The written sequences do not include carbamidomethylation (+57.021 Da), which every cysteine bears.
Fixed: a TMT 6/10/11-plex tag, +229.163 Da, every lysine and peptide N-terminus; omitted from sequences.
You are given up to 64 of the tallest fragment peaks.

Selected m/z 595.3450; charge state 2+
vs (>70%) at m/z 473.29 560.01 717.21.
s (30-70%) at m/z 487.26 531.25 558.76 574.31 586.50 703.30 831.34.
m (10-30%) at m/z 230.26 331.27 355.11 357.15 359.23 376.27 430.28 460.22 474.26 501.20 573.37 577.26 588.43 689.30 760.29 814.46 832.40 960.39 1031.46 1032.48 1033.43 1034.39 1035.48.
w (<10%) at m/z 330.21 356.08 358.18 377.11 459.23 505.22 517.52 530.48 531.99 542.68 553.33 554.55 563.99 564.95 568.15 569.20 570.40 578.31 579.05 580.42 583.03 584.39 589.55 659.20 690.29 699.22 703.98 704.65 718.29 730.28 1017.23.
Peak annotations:
ion	m/z
y1 +K	376.27
y4 +SEP	689.30
y5 +A	760.29
y6 +A	831.34
b1 +E	359.23
b2 +A	430.28
b3 +A	501.20
b4 +S	588.43
b5 +E	717.21
y3-H2O	584.39
b5-H2O	699.22
a1	331.27
y2 or a3	473.29
b6 or y6-NH3	814.46
precursor-H2O^2+	586.50
y1 isotope	377.11
b4 isotope	589.55
y4 isotope	690.29
b5 isotope	718.29
y6 isotope	832.40
Candidate: EAASEPK, probability 99%
Modified residues: only the fixed ones
Formula: C46[13C]8H90N10[15N]2O17
Share of listed intensity explained: 43%
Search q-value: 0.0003
From protein: Msx2-interacting protein (Spen, Q62504)
Protein positions: 2048-2054
Stretches of unproven order: none

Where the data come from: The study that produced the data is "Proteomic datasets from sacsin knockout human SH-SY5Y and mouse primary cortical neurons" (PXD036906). Source species: Mus musculus. Protein digestion was performed with trypsin. Precursors were fragmented using CID. The fragment scans are low resolution (about ±0.5 m/z).